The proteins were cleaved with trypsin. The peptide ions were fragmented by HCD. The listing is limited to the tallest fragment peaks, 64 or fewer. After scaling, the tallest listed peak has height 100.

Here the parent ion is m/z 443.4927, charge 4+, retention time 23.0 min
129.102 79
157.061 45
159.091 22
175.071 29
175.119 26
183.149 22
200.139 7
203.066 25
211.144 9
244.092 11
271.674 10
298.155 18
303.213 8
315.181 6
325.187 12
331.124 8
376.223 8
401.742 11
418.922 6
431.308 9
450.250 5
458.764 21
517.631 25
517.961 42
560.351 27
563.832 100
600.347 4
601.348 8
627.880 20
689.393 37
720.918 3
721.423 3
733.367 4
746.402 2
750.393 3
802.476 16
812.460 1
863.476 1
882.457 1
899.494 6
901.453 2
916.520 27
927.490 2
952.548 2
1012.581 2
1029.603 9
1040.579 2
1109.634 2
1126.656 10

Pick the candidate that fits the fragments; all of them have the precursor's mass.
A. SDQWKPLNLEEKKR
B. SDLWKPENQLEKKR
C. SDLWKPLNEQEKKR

Choose A, SDQWKPLNLEEKKR.

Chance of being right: 99%
Fragment assignments:
175.119,y1
303.213,y2
431.308,y3
560.351,y4
689.393,y5
802.476,y6
401.742,y6 2+
916.520,y7
458.764,y7 2+
1029.603,y8
1126.656,y9
563.832,y9 2+
376.223,y9 3+
627.880,y10 2+
418.922,y10 3+
720.918,y11 2+
203.066,b2
331.124,b3
271.674,y4-H2O 2+
899.494,y7-NH3
450.250,y7-NH3 2+
1012.581,y8-NH3
1109.634,y9-NH3
175.071,a2
183.149,int(PL-CO)
211.144,int(PL)
244.092,int(DQ)
315.181,int(WK)
325.187,int(PLN)
159.091,imm. W
721.423,y11 2+ M+1